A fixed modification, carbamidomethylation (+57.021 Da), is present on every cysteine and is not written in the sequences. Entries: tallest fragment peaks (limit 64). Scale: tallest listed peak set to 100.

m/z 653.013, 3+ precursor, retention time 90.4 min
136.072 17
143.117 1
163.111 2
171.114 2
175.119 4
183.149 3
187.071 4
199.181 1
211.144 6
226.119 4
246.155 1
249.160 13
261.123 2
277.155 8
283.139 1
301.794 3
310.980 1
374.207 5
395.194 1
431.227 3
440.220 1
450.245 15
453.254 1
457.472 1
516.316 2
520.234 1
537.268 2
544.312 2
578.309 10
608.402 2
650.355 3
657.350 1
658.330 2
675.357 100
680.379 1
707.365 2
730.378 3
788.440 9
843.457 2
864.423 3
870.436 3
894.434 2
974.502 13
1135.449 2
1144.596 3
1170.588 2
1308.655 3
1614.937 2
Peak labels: 175.119 -> y(1) +R, 246.155 -> y(2) +A, 450.245 -> y(4) +GF, 578.309 -> y(5) +Q, 675.357 -> y(6) +P, 788.440 -> y(7) +L, 974.502 -> y(9) +GE, 1144.596 -> y(11) +GL, 277.155 -> b(2) +YI, 440.220 -> b(3) +Y, 537.268 -> b(4) +P, 650.355 -> b(5) +L, 870.436 -> b(7) +YG, 658.330 -> y(6)-NH3, 249.160 -> a(2), 143.117 -> GL-CO internal, 171.114 -> GL internal, 183.149 -> PL-CO internal, 187.071 -> GE internal, 211.144 -> PL internal, 226.119 -> PQ internal, 261.123 -> YP internal, 283.139 -> PQG internal, 374.207 -> IYP internal, 431.227 -> PLYG internal, 544.312 -> PLYGL internal
Best hit: YIYPLYGLGELPQGFAR
Certainty: near certain, 99%
Other candidates: n/a
Formula: C95H137N21O24
Calculated mass: 1956.0145 Da
Backbone bonds with an ion: 13 of 16
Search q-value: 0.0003
Peptide ends: one end was not made by the enzyme

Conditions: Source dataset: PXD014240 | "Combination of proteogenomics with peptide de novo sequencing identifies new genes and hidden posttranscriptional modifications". Sample origin: Sordaria macrospora. Experimental condition: strain: R19027 (wild type); genotype: wild type; genome: PRJNA391581; material: mycelium; time: 7 days; medium: BMM liquid medium; method: trypsin digestion, pH 8. Protein digestion was performed with trypsin.